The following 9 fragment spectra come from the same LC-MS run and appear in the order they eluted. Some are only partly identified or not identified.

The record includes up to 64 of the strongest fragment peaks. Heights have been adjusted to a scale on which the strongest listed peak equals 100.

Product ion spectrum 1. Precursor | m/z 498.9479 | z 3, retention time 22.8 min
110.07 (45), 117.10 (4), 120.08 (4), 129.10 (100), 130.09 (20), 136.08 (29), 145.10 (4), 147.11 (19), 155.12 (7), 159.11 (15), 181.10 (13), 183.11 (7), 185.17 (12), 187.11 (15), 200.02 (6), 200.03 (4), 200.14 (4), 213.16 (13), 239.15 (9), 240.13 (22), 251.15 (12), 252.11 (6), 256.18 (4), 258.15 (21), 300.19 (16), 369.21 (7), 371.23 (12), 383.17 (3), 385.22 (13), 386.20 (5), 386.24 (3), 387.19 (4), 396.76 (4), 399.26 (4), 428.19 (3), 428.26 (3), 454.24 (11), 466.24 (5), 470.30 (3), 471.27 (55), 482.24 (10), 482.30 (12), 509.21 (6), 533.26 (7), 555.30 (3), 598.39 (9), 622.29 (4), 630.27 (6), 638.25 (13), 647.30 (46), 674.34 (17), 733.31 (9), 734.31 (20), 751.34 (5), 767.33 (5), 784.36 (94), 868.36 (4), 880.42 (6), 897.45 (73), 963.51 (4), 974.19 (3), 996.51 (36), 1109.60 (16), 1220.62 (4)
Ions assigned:
y1 147.11
y4 533.26
y5 647.30
y6 784.36
y7 897.45
y8 996.51
y9 1109.60
y9(2+) 555.30
b2 200.14
b4 386.24
b6 598.39
y1-18 129.10
y1-17 130.09
y2-18 258.15
y3-18 386.20
y3-17 387.19
y5-17 630.27
y6-17 767.33
y7-17 880.42
b2-17 183.11
b4-17 369.21
b5-17 482.30
internal SV-28 159.11
internal VL-28 185.17
internal SV 187.11
internal VL 213.16
internal LH 251.15
internal HN 252.11
internal SVL 300.19
internal ASVL 371.23
internal SVLV 399.26
internal HNEQ 509.21
imm(H) 110.07
Shortlist:
  KASVLVLHNEQEK (high, 99%)
Calculated mass: 1493.8202 Da
Error: +1.1 ppm
Order not fixed by the main ion series: K1-A2, S3-V4, E10-E12

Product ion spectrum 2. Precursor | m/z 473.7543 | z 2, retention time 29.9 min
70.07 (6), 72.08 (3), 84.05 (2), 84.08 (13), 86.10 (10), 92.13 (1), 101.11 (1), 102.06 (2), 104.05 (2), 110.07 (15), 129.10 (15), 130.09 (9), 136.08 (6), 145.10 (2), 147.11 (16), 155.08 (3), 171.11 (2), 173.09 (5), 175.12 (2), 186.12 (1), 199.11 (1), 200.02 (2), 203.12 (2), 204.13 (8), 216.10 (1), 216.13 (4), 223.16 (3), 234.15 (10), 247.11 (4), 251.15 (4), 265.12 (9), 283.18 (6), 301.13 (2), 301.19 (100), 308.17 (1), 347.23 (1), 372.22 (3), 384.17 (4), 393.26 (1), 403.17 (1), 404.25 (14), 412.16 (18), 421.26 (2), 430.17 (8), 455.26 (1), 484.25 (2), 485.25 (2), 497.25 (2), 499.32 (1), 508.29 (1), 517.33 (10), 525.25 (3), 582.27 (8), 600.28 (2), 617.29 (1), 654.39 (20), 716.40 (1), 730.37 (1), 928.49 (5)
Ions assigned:
y1 147.11
y2 234.15
y3 347.23
y4 404.25
y5 517.33
y6 654.39
b3 430.17
b5 600.28
y1-18 129.10
y1-17 130.09
y2-18 216.13
y5-18 499.32
b3-18 412.16
b4-18 525.25
b5-18 582.27
a1 102.06
a2 265.12
internal IG 171.11
internal HI-28 223.16
internal HI 251.15
internal YH 301.13
internal HIG 308.17
internal HIGL 421.26
imm(E-18) 84.05
imm(K-17) 84.08
imm(L/I) 86.10
imm(K) 101.11
imm(H) 110.07
imm(Y) 136.08
Shortlist:
  EYHIGLSK (high, 99%)
Calculated mass: 945.4920 Da
Error: +2.2 ppm
Order not fixed by the main ion series: E1-Y2

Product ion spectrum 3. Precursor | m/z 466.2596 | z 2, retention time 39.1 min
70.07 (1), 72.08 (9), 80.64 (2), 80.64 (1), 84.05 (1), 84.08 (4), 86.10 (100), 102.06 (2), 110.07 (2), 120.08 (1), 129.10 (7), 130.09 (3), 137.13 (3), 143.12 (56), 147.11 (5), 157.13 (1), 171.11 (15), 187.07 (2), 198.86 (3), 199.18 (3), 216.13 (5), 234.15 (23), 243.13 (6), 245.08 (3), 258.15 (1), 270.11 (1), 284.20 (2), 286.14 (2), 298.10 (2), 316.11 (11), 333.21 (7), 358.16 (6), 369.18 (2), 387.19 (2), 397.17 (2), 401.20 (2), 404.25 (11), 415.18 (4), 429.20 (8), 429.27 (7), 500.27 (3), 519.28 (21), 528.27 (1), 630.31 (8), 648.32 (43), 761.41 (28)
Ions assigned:
y1 147.11
y2 234.15
y3 333.21
y4 404.25
y5 519.28
y6 648.32
y7 761.41
b2 171.11
b3 284.20
b5 528.27
y1-18 129.10
y1-17 130.09
y2-18 216.13
y6-18 630.31
a2 143.12
a5 500.27
internal DA 187.07
internal IE 243.13
internal ED 245.08
internal AVS 258.15
internal DAV 286.14
internal EDA-18 298.10
internal EDA 316.11
internal IED 358.16
internal EDAV 415.18
internal IEDA 429.20
imm(V) 72.08
imm(E-18) 84.05
imm(K-17) 84.08
imm(L/I) 86.10
imm(E) 102.06
Shortlist:
  GLIEDAVSK (high, 99%)
Calculated mass: 930.5022 Da
Error: +2.6 ppm
Order not fixed by the main ion series: G1-L2

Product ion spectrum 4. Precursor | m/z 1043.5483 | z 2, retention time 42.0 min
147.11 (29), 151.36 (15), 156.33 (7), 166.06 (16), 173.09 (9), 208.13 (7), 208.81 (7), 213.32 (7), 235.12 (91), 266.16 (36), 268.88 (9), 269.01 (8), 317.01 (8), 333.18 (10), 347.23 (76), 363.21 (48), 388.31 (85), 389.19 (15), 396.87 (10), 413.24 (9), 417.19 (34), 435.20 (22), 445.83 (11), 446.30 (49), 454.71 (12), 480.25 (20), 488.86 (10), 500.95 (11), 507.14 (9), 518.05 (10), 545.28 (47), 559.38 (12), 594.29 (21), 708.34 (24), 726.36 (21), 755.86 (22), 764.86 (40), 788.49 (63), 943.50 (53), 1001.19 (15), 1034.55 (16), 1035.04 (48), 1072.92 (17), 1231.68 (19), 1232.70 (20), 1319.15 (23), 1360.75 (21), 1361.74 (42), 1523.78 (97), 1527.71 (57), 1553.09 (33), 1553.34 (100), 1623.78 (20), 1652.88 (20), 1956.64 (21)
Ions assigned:
y1 147.11
y3 347.23
y4 446.30
y5 559.38
y8 788.49
y13 1231.68
y14 1360.75
y15 1523.78
y18(2+) 943.50
b4 435.20
b6 726.36
b15 1527.71
b4-18 417.19
b5-18 545.28
b6-18 708.34
b15-17(2+) 755.86
b16-17 1623.78
a2 173.09
prec-18(2+) 1034.55
prec-17(2+) 1035.04
internal PH 235.12
internal HK 266.16
internal PHK 363.21
y13 13C 1232.70
Shortlist:
  EAPHKYEGGTLDSAAIVSLK (high, 99%)
Calculated mass: 2085.0742 Da
Error: +3.7 ppm
Order not fixed by the main ion series: E1-A2, P3-H4, G8-D12, S13-A15, S18-L19

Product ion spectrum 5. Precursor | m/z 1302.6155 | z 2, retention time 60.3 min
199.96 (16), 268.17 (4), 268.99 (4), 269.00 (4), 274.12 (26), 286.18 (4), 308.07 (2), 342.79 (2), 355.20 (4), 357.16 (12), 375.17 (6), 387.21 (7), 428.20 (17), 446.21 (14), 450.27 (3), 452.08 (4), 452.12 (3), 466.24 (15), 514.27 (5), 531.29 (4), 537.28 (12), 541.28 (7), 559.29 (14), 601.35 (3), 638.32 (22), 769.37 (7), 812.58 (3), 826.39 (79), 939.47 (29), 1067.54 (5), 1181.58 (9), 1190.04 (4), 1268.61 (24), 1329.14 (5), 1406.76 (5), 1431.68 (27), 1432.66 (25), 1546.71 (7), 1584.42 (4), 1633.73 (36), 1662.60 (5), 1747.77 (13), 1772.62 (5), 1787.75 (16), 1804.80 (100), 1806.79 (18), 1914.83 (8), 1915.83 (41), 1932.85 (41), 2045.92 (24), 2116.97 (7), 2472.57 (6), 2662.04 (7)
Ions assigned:
y4 466.24
y5 537.28
y6 638.32
y7 769.37
y8 826.39
y9 939.47
y10 1067.54
y11 1181.58
y12 1268.61
y13 1431.68
y14 1546.71
y15 1633.73
y16 1747.77
y17 1804.80
y18 1932.85
y19 2045.92
y20 2116.97
b2 274.12
b3 387.21
b5 559.29
y17-17 1787.75
y18-18 1914.83
y18-17 1915.83
b5-18 541.28
a5 531.29
internal LTA-18 268.17
internal LTA 286.18
internal C(+57.02)LT-18 357.16
internal C(+57.02)LT 375.17
internal C(+57.02)LTA 446.21
Shortlist:
  IC(+57.02)LTALQGNSDYSNQIGMTAGYAR (high, 99%)
Calculated mass: 2603.2108 Da
Error: +2.2 ppm
Order not fixed by the main ion series: I1-C2, G21-R24

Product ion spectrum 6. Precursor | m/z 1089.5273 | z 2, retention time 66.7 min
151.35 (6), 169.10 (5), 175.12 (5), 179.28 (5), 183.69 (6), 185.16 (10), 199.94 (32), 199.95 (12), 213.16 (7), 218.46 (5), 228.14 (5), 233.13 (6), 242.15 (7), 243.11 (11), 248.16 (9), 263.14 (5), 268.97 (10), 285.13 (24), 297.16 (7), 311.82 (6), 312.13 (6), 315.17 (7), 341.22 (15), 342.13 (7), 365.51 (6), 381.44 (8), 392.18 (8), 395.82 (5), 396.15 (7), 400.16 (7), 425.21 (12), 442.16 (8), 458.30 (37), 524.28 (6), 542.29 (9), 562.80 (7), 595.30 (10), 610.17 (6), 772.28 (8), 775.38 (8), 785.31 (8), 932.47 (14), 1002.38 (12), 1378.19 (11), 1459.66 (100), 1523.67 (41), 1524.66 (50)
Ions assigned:
y2 248.16
y4 458.30
y12 1523.67
b2 213.16
b3 341.22
b5 542.29
y8-64 932.47
b5-18 524.28
a2 185.16
internal NSL-18 297.16
internal NSL 315.17
internal PDE 342.13
internal PDEWED 772.28
y12 13C 1524.66
Shortlist:
  VLQNSLPDEWEDFM(+15.99)PITK (fairly high, 90%)
Calculated mass: 2177.0351 Da
Error: +2.3 ppm
Order not fixed by the main ion series: V1-L2, N4-S5, P7-M14, P15-I16, T17-K18

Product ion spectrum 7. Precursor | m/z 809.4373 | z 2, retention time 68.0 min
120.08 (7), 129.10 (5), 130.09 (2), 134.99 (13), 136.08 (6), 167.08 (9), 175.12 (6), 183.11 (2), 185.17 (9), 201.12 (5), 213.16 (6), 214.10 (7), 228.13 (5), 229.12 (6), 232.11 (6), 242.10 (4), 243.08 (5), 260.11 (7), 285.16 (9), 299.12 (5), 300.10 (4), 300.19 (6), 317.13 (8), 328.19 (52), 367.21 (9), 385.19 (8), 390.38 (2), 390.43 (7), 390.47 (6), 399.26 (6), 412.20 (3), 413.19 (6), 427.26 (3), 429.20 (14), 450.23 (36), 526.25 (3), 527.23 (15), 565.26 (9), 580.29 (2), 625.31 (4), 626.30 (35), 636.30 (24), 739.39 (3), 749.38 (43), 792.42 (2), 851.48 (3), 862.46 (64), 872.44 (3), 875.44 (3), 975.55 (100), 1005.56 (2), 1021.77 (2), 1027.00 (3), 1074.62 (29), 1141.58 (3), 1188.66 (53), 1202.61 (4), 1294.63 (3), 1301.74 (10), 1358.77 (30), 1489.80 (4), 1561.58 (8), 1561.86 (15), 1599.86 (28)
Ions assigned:
y1 175.12
y4 450.23
y5 565.26
y6 636.30
y7 749.38
y8 862.46
y9 975.55
y10 1074.62
y11 1188.66
y12 1301.74
y13 1358.77
y14 1489.80
b2 260.11
b3 317.13
b2-18 242.10
b2-17 243.08
b3-18 299.12
b3-17 300.10
b4-18 412.20
b4-17 413.19
b5-18 526.25
b5-17 527.23
b6-18 625.31
b6-17 626.30
b8-18 851.48
a2 232.11
internal VL-28 185.17
internal VL 213.16
internal LN 228.13
internal GLN 285.16
Shortlist:
  QMGLNVLLLADSTSR (high, 99%)
Calculated mass: 1616.8556 Da
Error: +2.8 ppm
Order not fixed by the main ion series: S12-S14

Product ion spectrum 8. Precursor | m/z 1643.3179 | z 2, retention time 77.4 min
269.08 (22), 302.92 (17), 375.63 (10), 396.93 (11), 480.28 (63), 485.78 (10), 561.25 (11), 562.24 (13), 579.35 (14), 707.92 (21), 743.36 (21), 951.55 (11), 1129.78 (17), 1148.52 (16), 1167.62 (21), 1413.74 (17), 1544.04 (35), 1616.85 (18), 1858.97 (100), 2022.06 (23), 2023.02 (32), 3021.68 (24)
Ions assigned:
y4 480.28
y5 579.35
y9 951.55
y11 1167.62
b6 561.25
b8-18 743.36
Shortlist:
  SSVTGETVQSATDYPFTFTVTDTTGLVGIYK (low, 60%)
  other (low, 40%)

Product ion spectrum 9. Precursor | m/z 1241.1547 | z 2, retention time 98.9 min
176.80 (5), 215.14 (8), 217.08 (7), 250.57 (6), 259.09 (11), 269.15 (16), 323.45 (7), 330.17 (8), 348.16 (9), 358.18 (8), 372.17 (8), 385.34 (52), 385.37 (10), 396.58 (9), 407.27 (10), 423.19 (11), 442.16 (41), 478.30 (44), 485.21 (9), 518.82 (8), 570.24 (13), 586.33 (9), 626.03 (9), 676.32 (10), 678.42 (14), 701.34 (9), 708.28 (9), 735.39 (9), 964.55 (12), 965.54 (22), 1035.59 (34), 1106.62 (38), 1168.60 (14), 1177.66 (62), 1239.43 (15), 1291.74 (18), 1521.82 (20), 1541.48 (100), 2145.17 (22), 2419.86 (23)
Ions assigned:
y3 407.27
y4 478.30
y6 678.42
y9 964.55
y10 1035.59
y11 1106.62
y12 1177.66
b2 259.09
b3 372.17
b6 701.34
b5-18 570.24
internal EIS 330.17
Shortlist:
  EEISELFLTELAAAGTQSIAFLK (fairly high, 90%)
Calculated mass: 2480.3050 Da
Error: -4.1 ppm
Order not fixed by the main ion series: S4-L6, F7-L11, G15-Q17, S18-I19, F21-K23

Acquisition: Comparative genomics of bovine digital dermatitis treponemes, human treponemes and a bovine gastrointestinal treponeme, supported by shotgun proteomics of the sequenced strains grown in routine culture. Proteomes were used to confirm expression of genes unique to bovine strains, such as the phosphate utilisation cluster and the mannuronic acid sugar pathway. Sample conditions: organism: Treponema phagedenis; material: cell pellet. The protease used was trypsin. Tandem mass spectra were obtained on Q Exactive.